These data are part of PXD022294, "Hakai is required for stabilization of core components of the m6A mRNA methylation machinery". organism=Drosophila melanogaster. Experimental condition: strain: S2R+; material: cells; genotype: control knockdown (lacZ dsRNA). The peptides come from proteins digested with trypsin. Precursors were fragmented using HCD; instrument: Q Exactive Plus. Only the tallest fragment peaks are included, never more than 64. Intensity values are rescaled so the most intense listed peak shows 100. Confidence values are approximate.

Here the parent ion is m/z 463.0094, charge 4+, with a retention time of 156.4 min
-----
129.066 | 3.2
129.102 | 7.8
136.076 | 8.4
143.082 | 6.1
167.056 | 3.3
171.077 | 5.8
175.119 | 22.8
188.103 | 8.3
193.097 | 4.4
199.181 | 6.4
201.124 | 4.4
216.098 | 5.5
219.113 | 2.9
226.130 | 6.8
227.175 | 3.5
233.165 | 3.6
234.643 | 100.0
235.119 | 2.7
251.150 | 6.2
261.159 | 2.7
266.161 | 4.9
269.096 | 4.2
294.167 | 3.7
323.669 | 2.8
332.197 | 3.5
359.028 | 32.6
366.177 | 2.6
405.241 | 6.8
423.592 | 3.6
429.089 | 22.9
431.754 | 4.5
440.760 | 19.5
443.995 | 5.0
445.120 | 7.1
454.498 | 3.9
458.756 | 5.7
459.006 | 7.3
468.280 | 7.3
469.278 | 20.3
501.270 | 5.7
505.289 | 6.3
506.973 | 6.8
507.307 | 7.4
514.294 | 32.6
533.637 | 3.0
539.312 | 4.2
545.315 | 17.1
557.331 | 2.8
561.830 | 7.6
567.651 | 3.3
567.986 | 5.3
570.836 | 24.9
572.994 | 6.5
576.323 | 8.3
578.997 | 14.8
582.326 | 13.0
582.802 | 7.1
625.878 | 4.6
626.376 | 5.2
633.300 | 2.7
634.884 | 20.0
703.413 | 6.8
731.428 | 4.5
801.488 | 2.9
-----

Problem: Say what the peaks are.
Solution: 175.12: y1, 468.28: y3, 234.64: y3++, 405.24: y6++, 440.76: y7++, 514.29: y8++, 570.84: y9++, 634.88: y10++, 423.59: y10+++, 703.41: y11++, 469.28: y11+++, 506.97: y12+++, 545.32: y13+++, 579.00: y14+++, 216.10: b2, 226.13: y3-NH3++, 431.75: y7-H2O++, 505.29: y8-H2O++, 561.83: y9-H2O++, 625.88: y10-H2O++, 626.38: y10-NH3++, 188.10: a2, 458.76: prec-NH3++++, 199.18: int LL-CO, 219.11: int FA, 227.18: int LL, 233.17: int LF-CO, 251.15: int LH, 261.16: int LF, 266.16: int HK, 294.17: int HR, 332.20: int LFA, 366.18: int DLH, 459.01: prec-NH3++++ M+1, 507.31: y12+++ M+1

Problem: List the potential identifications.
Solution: NTDLHKLFALLDHRR - confident, 99%

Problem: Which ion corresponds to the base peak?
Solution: The ion at m/z 234.643 is y3++, corresponding to the last 3 residues (HRR), charge 2+.

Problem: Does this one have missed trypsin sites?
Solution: Yes; the enzyme missed 2, after K6 and R14.